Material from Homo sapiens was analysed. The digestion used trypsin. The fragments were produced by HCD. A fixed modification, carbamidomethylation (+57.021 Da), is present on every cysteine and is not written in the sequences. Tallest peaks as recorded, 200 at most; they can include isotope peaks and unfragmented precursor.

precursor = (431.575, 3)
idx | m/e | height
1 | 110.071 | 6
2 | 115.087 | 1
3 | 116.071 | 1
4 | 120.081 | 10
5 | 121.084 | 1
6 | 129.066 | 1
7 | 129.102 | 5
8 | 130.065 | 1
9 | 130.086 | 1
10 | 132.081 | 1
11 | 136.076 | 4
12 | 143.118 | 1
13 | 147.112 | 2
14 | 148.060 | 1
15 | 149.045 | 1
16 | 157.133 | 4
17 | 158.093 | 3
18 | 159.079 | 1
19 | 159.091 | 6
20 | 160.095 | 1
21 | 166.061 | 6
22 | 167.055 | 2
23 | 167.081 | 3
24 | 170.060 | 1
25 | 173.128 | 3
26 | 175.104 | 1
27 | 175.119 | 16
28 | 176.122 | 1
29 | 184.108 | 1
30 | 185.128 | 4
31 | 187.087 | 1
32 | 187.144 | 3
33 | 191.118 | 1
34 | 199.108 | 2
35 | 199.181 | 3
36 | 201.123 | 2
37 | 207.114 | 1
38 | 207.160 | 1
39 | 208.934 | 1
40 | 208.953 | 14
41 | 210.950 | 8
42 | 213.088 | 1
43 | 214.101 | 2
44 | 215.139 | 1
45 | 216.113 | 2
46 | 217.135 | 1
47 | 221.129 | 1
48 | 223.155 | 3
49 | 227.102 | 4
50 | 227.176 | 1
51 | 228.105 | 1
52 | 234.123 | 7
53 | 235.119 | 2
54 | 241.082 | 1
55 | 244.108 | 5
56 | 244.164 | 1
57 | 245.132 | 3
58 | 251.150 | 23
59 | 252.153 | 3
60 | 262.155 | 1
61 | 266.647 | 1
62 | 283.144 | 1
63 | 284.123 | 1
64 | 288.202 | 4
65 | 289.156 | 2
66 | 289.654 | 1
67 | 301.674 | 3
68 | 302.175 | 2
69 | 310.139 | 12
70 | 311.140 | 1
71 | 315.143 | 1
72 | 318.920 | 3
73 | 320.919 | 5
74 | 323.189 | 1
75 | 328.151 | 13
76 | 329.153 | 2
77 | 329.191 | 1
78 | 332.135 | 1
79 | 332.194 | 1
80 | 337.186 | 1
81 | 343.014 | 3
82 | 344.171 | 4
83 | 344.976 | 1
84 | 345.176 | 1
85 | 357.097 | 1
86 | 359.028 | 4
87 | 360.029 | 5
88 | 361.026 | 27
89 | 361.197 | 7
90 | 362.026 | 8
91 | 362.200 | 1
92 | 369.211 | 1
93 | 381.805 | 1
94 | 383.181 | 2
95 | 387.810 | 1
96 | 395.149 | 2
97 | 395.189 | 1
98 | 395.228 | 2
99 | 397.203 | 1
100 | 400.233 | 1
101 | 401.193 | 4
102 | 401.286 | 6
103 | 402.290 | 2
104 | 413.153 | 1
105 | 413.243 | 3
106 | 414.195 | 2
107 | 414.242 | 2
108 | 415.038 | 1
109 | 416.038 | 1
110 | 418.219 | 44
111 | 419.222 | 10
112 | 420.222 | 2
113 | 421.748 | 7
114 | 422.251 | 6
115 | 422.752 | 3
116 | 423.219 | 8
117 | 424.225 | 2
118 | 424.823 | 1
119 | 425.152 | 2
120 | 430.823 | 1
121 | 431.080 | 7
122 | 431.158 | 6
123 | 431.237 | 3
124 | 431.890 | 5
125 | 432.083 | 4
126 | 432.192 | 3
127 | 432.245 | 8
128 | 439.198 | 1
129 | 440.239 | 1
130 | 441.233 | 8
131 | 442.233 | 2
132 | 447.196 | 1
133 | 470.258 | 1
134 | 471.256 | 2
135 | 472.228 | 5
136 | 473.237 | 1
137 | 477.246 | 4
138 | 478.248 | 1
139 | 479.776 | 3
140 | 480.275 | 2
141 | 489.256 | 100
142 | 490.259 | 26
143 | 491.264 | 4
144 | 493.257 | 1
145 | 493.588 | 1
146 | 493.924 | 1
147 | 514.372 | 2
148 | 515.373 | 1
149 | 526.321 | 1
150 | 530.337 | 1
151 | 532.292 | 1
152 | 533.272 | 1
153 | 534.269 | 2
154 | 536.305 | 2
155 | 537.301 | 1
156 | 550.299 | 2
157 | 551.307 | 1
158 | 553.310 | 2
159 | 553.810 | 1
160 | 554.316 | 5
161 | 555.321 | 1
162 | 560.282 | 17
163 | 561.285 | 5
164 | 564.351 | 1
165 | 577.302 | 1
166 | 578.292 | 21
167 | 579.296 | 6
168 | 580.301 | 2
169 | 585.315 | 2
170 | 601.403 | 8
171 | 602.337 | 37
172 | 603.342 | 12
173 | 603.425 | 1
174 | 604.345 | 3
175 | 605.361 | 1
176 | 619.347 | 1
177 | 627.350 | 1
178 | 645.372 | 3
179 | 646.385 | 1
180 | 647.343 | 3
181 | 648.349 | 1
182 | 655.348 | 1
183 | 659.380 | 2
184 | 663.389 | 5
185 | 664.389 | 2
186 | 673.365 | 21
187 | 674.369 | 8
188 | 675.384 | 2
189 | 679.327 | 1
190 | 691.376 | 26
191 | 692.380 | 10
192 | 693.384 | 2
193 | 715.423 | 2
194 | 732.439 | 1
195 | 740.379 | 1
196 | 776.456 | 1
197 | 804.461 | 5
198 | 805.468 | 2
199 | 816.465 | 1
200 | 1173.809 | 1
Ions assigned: 110.071 Imm-H, 129.066 int(AG), 157.133 int(IA-CO), 158.093 y1-NH3, 159.091 Imm-W, 160.095 Imm-W isotope, 175.119 y1, 176.122 y1 isotope, 185.128 int(IA), 187.144 int(TI-CO), 199.108 int(PQ[Deamidated]-CO), 199.181 int(II-CO), 215.139 int(TI), 216.113 int(GW-CO), 223.155 a2, 227.102 int(PQ[Deamidated]), 227.176 int(II), 228.105 int(PQ[Deamidated]) isotope, 235.119 int(HP), 244.108 int(GW), 245.132 y4(2+), 251.150 b2, 252.153 b2 isotope, 301.674 y5(2+), 302.175 y5(2+) isotope, 310.139 int(PQ[Deamidated]T-H2O), 311.140 int(PQ[Deamidated]T-H2O) isotope, 315.143 int(AGW), 328.151 int(PQ[Deamidated]T), 329.153 int(PQ[Deamidated]T) isotope, 337.186 b6-H2O(2+), 344.171 y2-NH3, 345.176 y2-NH3 isotope, 361.197 y2, 362.200 y2 isotope, 401.193 y3-NH3, 418.219 y3, 419.222 y3 isotope, 420.222 y3 2nd isotope, 441.233 int(PQ[Deamidated]TI), 442.233 int(PQ[Deamidated]TI) isotope, 472.228 y4-NH3, 477.246 b4, 478.248 b4 isotope, 489.256 y4, 490.259 y4 isotope, 491.264 y4 2nd isotope, 550.299 a5, 551.307 a5 isotope, 554.316 int(PQ[Deamidated]TII), 555.321 int(PQ[Deamidated]TII) isotope, 560.282 b5-H2O, 561.285 b5-H2O isotope, 578.292 b5, 579.296 b5 isotope, 580.301 b5 2nd isotope, 585.315 y5-NH3, 602.337 y5, 603.342 y5 isotope, 604.345 y5 2nd isotope, 673.365 b6-H2O, 674.369 b6-H2O isotope, 691.376 b6, 692.380 b6 isotope, 693.384 b6 2nd isotope, 715.423 y6, 804.461 b7, 805.468 b7 isotope, 816.465 y7
Likeliest peptide: IHPQ[Deamidated]TIIAGWR - 99%
Chemical formula: C60H93N17O15; Matched intensity: 64%; Backbone bonds with an ion: 8 of 10; Species: Homo sapiens; Observed mass: 1291.703 Da; Stretches of unproven order: I1-H2, P3-Q4